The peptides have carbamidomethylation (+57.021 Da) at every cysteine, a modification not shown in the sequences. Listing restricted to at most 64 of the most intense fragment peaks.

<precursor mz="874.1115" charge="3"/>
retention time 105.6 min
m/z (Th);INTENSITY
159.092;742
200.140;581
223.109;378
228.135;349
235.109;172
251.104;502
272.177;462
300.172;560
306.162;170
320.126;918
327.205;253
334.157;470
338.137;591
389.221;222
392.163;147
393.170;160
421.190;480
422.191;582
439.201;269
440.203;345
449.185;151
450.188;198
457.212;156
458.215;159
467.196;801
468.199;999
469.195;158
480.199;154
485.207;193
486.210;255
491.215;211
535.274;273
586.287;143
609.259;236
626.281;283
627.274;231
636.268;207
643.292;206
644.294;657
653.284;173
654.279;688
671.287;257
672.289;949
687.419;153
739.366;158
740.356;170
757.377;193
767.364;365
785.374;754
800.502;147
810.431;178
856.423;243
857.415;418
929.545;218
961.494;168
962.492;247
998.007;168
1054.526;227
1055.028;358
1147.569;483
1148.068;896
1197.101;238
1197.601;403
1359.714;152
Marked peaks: -
Best candidate: no reliable match
Observed mass: 2619.313 Da

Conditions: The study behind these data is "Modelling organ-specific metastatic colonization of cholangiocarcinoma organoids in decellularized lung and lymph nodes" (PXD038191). Sample species: Homo sapiens. Sample conditions: material: decellularized lung tissue. Digestion was done with trypsin. Recorded with HCD fragmentation (instrument: Orbitrap Fusion Lumos).